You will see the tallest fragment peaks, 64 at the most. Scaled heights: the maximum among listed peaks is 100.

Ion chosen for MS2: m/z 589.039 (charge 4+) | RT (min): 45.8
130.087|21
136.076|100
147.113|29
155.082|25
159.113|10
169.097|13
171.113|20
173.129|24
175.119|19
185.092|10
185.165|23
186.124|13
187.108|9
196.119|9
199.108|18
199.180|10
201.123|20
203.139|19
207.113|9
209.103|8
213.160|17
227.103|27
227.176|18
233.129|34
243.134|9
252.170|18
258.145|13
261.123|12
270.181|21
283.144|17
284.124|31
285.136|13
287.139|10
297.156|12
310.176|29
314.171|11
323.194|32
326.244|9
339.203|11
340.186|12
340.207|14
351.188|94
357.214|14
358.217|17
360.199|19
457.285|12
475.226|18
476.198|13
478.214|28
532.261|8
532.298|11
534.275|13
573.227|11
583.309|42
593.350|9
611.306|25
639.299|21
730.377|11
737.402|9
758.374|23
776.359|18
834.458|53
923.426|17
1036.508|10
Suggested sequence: (+57.02)-RHPYFYGPELLFHAEEYK (uncertain, 60%); alternatively RH(+57.02)PYFYGPELLFHAEEYK (outside chance, 15%)
Positional isomers that this scan does not fully resolve.
Peak identities (first sequence):
m/z 130.087: y1-NH3
m/z 136.076: Imm-Y
m/z 147.113: y1
m/z 284.124: int. GPE
m/z 310.176: y2
m/z 323.194: a2
m/z 340.186: int. PEL
m/z 351.188: b2
m/z 583.309: a4
m/z 611.306: b4
m/z 639.299: y5
m/z 730.377: a5
m/z 737.402: int. PELLFH
m/z 758.374: b5
m/z 776.359: y6
m/z 923.426: y7
m/z 1036.508: y8

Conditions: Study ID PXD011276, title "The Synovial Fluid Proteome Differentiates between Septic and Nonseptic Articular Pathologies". Sample origin: Equus caballus. Recorded for this sample: material: synovial fluid; health: osteochondrosis; extract: ProteoMiner low-abundance protein enrichment, on-bead tryptic digest. Digestion protease: trypsin. Run on Q Exactive.